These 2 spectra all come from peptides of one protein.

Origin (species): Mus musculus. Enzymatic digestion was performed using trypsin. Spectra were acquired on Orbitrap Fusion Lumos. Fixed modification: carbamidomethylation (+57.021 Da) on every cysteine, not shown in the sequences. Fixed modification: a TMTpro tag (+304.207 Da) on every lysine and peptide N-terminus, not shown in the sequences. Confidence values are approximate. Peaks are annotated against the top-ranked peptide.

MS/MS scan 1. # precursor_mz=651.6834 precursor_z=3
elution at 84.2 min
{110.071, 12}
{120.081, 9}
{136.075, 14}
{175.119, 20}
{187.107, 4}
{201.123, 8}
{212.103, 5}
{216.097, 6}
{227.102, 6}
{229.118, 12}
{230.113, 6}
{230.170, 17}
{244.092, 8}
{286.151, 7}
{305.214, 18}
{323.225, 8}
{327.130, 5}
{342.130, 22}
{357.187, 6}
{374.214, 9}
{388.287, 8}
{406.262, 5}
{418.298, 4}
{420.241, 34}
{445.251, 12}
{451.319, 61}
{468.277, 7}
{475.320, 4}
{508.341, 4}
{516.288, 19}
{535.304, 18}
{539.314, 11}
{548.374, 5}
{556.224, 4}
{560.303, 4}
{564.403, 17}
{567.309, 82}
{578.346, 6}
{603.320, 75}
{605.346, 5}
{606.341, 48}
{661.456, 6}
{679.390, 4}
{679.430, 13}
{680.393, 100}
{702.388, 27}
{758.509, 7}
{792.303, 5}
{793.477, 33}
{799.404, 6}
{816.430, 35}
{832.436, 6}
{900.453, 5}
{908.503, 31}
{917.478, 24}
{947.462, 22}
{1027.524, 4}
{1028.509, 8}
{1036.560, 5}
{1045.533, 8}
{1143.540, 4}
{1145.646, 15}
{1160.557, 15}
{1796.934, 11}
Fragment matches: 120.081 immonium F, 175.119 y1, 187.107 int VS, 201.123 int LD-CO, 212.103 int QT-H2O, 216.097 int TN, 229.118 int LD, 230.113 int QT, 244.092 int DQ, 286.151 y2-NH3, 305.214 whole tag, 357.187 y3-NH3, 374.214 y3, 420.241 b1, 445.251 y4, 516.288 y5, 539.314 a2, 567.309 b2, 603.320 y6, 680.393 b3, 702.388 y7, 793.477 b4, 799.404 y8-NH3, 816.430 y8, 900.453 y9-NH3, 908.503 b5, 917.478 y9, 1027.524 y10-H2O, 1028.509 y10-NH3, 1036.560 b6, 1045.533 y10, 1143.540 y11-NH3, 1160.557 y11
Suggested sequence: N[+0.9840]FILDQTNVSAAAQR
Conf.: very high, 99%

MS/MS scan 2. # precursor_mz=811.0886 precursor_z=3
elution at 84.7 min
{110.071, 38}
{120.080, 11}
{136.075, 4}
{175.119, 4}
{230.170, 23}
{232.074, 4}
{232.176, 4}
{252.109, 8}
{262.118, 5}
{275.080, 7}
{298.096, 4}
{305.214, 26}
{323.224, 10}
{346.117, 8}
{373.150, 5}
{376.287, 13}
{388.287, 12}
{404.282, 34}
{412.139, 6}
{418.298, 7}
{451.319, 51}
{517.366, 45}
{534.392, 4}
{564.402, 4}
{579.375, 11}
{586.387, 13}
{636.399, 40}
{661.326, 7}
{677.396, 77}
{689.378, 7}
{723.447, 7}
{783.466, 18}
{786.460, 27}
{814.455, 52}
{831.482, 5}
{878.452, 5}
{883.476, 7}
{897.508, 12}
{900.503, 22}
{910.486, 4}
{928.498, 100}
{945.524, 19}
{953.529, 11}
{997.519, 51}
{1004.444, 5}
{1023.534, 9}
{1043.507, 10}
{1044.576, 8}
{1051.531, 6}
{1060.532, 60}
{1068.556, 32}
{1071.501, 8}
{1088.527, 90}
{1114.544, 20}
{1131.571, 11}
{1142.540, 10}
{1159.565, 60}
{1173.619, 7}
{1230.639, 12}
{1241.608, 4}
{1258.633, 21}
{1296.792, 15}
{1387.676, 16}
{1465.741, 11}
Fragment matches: 110.071 immonium H, 120.080 immonium F, 232.074 int CA, 252.109 int HN, 262.118 int FN, 275.080 int NC, 298.096 int CH, 305.214 whole tag, 346.117 int NCA, 376.287 a1, 404.282 b1, 412.139 int CHN, 451.319 y1, 517.366 b2, 579.375 y2, 636.399 y3, 677.396 b3, 783.466 y4, 786.460 a4, 814.455 b4, 897.508 y5, 900.503 a5, 910.486 b5-H2O, 928.498 b5, 1044.576 y6, 1060.532 a6, 1071.501 b6-NH3, 1088.527 b6, 1131.571 a7, 1142.540 b7-NH3, 1159.565 b7, 1173.619 y7, 1230.639 a8, 1241.608 b8-NH3, 1258.633 b8, 1387.676 b9
Suggested sequence: VLCHNCAVEFNFGQK
Conf.: very high, 99%

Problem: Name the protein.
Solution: Heterogeneous nuclear ribonucleoprotein U (Hnrnpu, Q8VEK3).

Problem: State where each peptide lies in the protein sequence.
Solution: VLCHNCAVEFNFGQK (424-438), NFILDQTNVSAAAQR (552-566).

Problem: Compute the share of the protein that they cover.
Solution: In residues: 30 of 800, or 4%.